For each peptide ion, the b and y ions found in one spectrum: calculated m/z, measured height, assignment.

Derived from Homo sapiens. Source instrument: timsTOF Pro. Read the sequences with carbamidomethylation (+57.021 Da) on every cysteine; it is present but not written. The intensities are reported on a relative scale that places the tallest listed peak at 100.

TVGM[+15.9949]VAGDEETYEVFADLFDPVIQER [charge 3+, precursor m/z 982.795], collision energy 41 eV
432.22 92 y3
545.30 49 y4
741.43 70 y6
856.45 64 y7
1003.52 66 y8
1106.47 78 b11
1116.60 100 y9
1231.63 60 y10
1302.67 39 y11
1398.57 9 b13
1497.64 91 b14

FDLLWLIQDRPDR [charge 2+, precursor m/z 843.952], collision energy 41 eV
376.19 100 b3
387.20 86 y3
543.30 70 y4
658.33 71 y5
675.35 28 b5
788.43 34 b6
899.47 71 y7
901.52 48 b7
1012.55 64 y8
1300.70 54 b10

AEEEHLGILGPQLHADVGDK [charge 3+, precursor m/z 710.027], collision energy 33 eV
262.14 52 y2
371.18 44 y7 2+
418.23 31 y4
496.76 60 b9 2+
533.26 49 y5
540.28 67 y10 2+
568.79 65 y11 2+
596.23 69 b5
604.29 39 y6
625.33 84 y12 2+
681.87 56 y13 2+
709.32 53 b6
710.38 100 y14 2+
741.35 54 y7
762.89 46 b14 2+
766.34 44 b7
835.45 64 y16 2+
854.44 65 y8
855.93 56 b16 2+
879.42 63 b8
899.98 43 y17 2+
905.46 38 b17 2+
964.50 38 y18 2+
991.48 36 b19 2+
992.50 12 b9
1049.53 39 b10
1079.55 50 y10
1249.65 23 y12
1274.64 16 b12
1387.72 27 b13

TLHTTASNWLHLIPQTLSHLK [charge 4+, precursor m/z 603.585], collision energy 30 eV
352.20 26 b3
397.26 39 y3
453.25 17 b4
462.27 56 y8 2+
484.29 32 y4
597.37 50 y5
625.33 31 b6
631.82 100 b11 2+
643.88 50 y11 2+
688.36 45 b12 2+
698.42 67 y6
700.42 22 y12 2+
744.90 33 b13 2+
793.46 54 y13 2+
826.41 23 b8
826.48 28 y7
923.53 27 y8
1036.61 26 y9
1125.57 24 b10
1149.70 30 y10

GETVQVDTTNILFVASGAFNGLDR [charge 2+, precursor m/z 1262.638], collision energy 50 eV
515.25 46 b5
574.29 60 y5
614.31 40 b6
792.40 62 y7
849.42 85 y8
931.44 100 b9
936.45 50 y9
1007.49 40 y10
1045.48 84 b10
1106.56 45 y11
1158.56 96 b11
1253.63 98 y12
1418.72 26 b13
1517.78 71 b14
1588.82 46 b15

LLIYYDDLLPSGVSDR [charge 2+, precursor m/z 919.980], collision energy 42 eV
340.26 29 b3
377.18 53 y3
503.32 31 b4
533.27 21 y5
620.30 6 y6
666.39 31 b5
717.35 100 y7
781.41 12 b6
830.44 22 y8
896.44 23 b7
943.52 17 y9
1009.52 33 b8
1058.55 20 y10
1122.61 28 b9
1173.57 15 y11
1219.66 19 b10
1336.64 39 y12
1499.70 13 y13

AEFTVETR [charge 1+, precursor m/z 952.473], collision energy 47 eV
504.28 69 y4
548.27 100 b5
677.31 61 b6
752.39 78 y6
778.36 99 b7

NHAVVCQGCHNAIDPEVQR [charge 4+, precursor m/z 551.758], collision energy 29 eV
252.11 61 b2
261.15 27 b5 2+
323.15 100 b3
402.25 68 y3
422.21 34 b4
521.27 55 y9 2+
521.28 76 b5
531.29 75 y4
582.25 73 b10 2+
628.34 90 y5
639.27 79 b11 2+
674.79 99 b12 2+
681.31 75 b6
743.37 54 y6
788.84 98 b14 2+
1026.42 85 b9
1041.53 28 y9
1683.73 29 y14

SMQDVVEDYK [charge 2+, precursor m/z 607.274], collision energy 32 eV
425.20 43 y3
462.17 59 b4
554.25 16 y4
653.31 73 y5
752.38 100 y6
867.41 18 y7
995.47 37 y8
1067.44 23 b9

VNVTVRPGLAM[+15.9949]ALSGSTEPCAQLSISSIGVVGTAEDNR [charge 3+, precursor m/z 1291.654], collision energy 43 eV
669.40 45 b6
762.34 76 y7
1017.50 70 y10
1037.52 39 y20 2+
1128.56 48 b22 2+
1154.64 67 b11
1185.10 100 b23 2+
1217.61 60 y12
1304.64 40 y13
1417.73 58 y14
1428.73 47 b28 2+
1506.78 57 b30 2+